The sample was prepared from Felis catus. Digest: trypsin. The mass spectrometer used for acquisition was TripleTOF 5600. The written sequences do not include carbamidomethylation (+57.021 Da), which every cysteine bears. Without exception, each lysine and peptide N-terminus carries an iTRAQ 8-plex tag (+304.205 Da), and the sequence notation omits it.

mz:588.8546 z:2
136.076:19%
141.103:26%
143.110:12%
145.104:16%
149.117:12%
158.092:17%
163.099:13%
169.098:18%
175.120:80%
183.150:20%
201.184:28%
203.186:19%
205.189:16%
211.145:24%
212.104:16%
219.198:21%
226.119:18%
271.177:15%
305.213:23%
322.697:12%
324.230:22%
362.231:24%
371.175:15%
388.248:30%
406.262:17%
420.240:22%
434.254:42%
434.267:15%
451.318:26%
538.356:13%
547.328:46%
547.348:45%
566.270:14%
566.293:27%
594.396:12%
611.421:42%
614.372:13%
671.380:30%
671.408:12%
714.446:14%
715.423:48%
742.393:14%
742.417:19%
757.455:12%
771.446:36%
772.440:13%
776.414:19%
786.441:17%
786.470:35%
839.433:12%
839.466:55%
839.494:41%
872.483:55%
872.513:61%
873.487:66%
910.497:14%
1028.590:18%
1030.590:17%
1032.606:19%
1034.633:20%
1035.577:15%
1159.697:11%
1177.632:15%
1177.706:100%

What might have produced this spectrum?
TCPLLLR (95%)

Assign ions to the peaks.
175.120 = y1; 611.421 = y5; 771.446 = y6; 566.293 = b2; 305.213 = whole tag; 776.414 = b4; 158.092 = y1-NH3; 406.262 = b1; 271.177 = y2-NH3; 594.396 = y5-NH3

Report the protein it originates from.
Histone deacetylase complex subunit SAP18 (SAP18, A0ABI7Z2P1), residues 45 to 51.

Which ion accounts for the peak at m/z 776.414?
m/z 776.414 represents b4, namely the first 4 residues (TCPL), charge 1+.